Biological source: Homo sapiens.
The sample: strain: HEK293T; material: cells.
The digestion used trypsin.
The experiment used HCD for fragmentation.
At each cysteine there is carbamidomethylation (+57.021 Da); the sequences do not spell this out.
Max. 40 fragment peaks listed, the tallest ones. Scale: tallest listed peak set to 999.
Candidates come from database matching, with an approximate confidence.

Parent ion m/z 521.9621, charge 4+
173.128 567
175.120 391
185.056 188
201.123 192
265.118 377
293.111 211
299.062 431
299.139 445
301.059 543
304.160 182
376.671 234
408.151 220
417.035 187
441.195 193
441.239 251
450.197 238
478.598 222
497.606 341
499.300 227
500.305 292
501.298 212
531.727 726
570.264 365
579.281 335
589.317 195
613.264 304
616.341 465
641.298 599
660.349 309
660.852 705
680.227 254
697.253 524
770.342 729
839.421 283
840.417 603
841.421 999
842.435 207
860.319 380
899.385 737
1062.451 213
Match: DNSHNEYYYEEAEHER
Confidence: 99%
Other contenders: none found
Elemental formula: C88H117N25O35
Share of listed intensity explained: 44%
Bonds covered: 9 of 15
Taxon: Homo sapiens
Observed mass: 2083.819 Da
Order not shown by the fragments: D1-E6, E13-H14
Annotated peaks:
175.120,y1
304.160,y2
570.264,y4
641.298,y5
770.342,y6
899.385,y7
450.197,y7²⁺
1062.451,y8
531.727,y8²⁺
613.264,y9²⁺
697.253,b6
860.319,b7
376.671,y6-H2O²⁺
441.195,y7-H2O²⁺
680.227,b6-NH3
265.118,internal EY-CO
293.111,internal EY